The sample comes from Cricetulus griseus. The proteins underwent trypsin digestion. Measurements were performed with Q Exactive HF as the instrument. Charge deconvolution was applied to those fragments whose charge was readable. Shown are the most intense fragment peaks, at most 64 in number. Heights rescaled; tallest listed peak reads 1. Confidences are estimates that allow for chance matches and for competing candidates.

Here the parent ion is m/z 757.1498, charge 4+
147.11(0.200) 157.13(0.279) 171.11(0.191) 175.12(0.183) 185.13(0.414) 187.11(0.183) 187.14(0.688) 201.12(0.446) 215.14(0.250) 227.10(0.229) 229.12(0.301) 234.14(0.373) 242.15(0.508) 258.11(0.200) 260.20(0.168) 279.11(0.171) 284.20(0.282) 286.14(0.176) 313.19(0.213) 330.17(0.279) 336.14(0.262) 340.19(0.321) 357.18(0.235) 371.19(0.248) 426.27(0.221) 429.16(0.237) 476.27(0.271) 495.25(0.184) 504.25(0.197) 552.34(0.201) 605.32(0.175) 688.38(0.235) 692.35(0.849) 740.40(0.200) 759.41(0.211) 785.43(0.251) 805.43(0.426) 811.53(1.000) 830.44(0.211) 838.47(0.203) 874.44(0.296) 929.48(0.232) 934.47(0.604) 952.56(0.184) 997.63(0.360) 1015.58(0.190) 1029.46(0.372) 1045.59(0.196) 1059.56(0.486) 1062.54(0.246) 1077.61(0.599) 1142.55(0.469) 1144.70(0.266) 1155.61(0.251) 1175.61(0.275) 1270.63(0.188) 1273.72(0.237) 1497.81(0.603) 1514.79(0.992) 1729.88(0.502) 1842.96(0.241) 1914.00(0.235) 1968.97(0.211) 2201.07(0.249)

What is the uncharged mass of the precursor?
Computed: 3024.570 Da. Method: (m/z − 1.00728) × 4.

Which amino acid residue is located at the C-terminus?
Lysine [K].

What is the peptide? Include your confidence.
AGIDVDSTHFNLLKPELLQEISEIESK (0.99)

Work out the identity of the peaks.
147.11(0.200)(y1) 157.13(0.279)(?) 171.11(0.191)(?) 175.12(0.183)(?) 185.13(0.414)(?) 187.11(0.183)(?) 187.14(0.688)(?) 201.12(0.446)(?) 215.14(0.250)(?) 227.10(0.229)(?) 229.12(0.301)(?) 234.14(0.373)(y2) 242.15(0.508)(b3) 258.11(0.200)(?) 260.20(0.168)(?) 279.11(0.171)(?) 284.20(0.282)(?) 286.14(0.176)(int GID) 313.19(0.213)(?) 330.17(0.279)(int EIS) 336.14(0.262)(?) 340.19(0.321)(int PEL) 357.18(0.235)(b4) 371.19(0.248)(int LQE) 426.27(0.221)(?) 429.16(0.237)(?) 476.27(0.271)(y4) 495.25(0.184)(?) 504.25(0.197)(?) 552.34(0.201)(?) 605.32(0.175)(y5) 688.38(0.235)(?) 692.35(0.849)(y6) 740.40(0.200)(?) 759.41(0.211)(?) 785.43(0.251)(?) 805.43(0.426)(y7) 811.53(1.000)(?) 830.44(0.211)(?) 838.47(0.203)(?) 874.44(0.296)(?) 929.48(0.232)(?) 934.47(0.604)(y8) 952.56(0.184)(?) 997.63(0.360)(?) 1015.58(0.190)(?) 1029.46(0.372)(?) 1045.59(0.196)(?) 1059.56(0.486)(?) 1062.54(0.246)(?) 1077.61(0.599)(?) 1142.55(0.469)(?) 1144.70(0.266)(?) 1155.61(0.251)(?) 1175.61(0.275)(y10) 1270.63(0.188)(?) 1273.72(0.237)(?) 1497.81(0.603)(?) 1514.79(0.992)(y13) 1729.88(0.502)(?) 1842.96(0.241)(?) 1914.00(0.235)(?) 1968.97(0.211)(?) 2201.07(0.249)(?)

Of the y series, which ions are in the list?
y1, y2, y4, y5, y6, y7, y8, y10 and y13.

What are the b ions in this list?
b3 and b4.

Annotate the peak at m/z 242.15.
mz=242.15; ion=b3; description=the first 3 residues (AGI), charge 1+

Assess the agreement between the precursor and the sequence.
The error is +1.5 ppm, given a calculated m/z of 757.1487.